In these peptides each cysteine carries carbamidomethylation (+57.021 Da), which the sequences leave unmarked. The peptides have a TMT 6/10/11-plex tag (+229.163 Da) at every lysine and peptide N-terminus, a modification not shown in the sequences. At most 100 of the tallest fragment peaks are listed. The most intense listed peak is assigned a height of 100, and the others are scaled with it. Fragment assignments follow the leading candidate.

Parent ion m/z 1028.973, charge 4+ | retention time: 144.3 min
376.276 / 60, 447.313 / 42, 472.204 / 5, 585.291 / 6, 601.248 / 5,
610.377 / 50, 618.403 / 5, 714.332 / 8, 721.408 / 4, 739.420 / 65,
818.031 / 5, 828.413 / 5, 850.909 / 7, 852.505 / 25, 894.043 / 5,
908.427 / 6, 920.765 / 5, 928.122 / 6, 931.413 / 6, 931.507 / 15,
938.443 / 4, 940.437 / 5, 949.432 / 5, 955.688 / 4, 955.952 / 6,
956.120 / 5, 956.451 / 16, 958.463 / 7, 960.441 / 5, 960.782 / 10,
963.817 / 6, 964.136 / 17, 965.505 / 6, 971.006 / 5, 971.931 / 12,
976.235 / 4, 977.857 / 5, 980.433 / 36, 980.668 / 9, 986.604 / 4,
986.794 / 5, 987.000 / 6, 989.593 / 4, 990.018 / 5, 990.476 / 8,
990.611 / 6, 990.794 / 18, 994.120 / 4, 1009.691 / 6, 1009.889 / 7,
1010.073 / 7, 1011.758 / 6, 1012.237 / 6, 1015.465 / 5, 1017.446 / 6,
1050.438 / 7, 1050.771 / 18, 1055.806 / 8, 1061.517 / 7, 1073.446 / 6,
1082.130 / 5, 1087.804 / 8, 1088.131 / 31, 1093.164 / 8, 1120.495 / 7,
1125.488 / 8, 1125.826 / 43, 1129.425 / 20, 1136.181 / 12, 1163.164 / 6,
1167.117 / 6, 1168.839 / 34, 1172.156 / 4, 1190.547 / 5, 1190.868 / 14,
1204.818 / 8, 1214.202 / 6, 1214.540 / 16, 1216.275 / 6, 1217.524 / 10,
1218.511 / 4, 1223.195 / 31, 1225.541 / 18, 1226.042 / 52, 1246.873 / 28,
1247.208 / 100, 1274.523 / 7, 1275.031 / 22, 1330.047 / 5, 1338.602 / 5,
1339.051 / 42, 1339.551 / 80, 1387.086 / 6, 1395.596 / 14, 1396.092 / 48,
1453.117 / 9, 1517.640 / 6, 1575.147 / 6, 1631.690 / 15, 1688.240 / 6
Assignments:
ion	m/z
y1	376.276
y2	447.313
y3	610.377
y4	739.420
y5	852.505
b10++	850.909
b16++	1274.523
b17++	1339.051
b18++	1395.596
y4-H2O	721.408
b16-H3PO4++	1225.541
b17-H2O++	1330.047
b18-NH3++	1387.086
int(INED)	472.204
b17++ isotope	1339.551
Sequence: GYEEFEEDDKNT(ph)EET(ph)LEINEDLIEYAK, probability 0.60; else GY(ph)EEFEEDDKNT(ph)EETLEINEDLIEYAK, probability 0.20; else GY(ph)EEFEEDDKNTEET(ph)LEINEDLIEYAK, probability 0.10
Measured neutral mass: 4111.863 Da

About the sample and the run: Species sampled: Plasmodium falciparum 3D7. Conditions of this sample: strain: 3D7 DiCre PP7-HA:loxP; material: schizonts (saponin-lysed parasite pellet); medium: RPMI 1640 with Albumax II in human erythrocytes; extract: SMOAC phosphopeptide enrichment, basic reversed-phase fractionation; tmt channels: vehicle (DMSO) vs rapamycin-induced PP7 disruption, 5 each; fraction: fraction 4. Protease used: trypsin. Recorded with CID fragmentation (instrument: Orbitrap Eclipse).